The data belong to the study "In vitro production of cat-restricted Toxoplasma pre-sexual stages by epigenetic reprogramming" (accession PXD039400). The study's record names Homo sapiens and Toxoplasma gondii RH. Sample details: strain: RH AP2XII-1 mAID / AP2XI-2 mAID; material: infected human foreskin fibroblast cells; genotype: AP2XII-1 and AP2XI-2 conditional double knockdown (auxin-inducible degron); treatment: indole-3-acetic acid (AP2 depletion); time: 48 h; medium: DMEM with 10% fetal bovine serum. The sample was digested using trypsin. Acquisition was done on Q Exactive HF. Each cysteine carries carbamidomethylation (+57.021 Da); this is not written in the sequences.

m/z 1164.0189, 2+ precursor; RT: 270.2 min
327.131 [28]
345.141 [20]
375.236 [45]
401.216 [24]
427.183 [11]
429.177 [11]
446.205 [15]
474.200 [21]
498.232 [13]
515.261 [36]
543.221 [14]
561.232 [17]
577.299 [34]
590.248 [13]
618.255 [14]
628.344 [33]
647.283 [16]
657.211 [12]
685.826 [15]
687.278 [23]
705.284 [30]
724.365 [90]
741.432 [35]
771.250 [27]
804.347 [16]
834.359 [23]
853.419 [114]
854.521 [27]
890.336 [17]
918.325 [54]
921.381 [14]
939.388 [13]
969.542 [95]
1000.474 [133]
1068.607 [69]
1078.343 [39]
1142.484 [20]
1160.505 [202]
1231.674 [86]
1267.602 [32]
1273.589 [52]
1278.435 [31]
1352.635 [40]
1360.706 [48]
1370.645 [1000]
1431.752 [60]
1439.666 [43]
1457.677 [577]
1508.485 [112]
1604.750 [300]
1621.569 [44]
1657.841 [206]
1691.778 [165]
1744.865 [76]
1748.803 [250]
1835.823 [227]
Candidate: DAGTFSGSFSPLCFEFSDSLR, very strong, 99%
Precursor error: +0.9 ppm | Explained intensity: 70% | Backbone bonds with an ion: 13 of 20 | Organism: Toxoplasma gondii | Measured neutral mass: 2326.023 Da | Order not shown by the fragments: D1-T4, F14-E15, S17-D18, S19-R21
Annotation: b4-H2O = 327.131; b4 = 345.141; y3 = 375.236; b5-H2O = 474.200; b6-H2O = 561.232; y5 = 577.299; b7-H2O = 618.255; int(PLCFE) = 647.283; y11++ = 685.826; b8-H2O = 705.284; y6 = 724.365; b10-H2O = 939.388; y8 = 1000.474; y9-H2O = 1142.484; y9 = 1160.505; y10 = 1273.589; y11-H2O = 1352.635; y11 = 1370.645; y12-H2O = 1439.666; y12 = 1457.677; y13 = 1604.750; y14 = 1691.778; y15 = 1748.803; y16 = 1835.823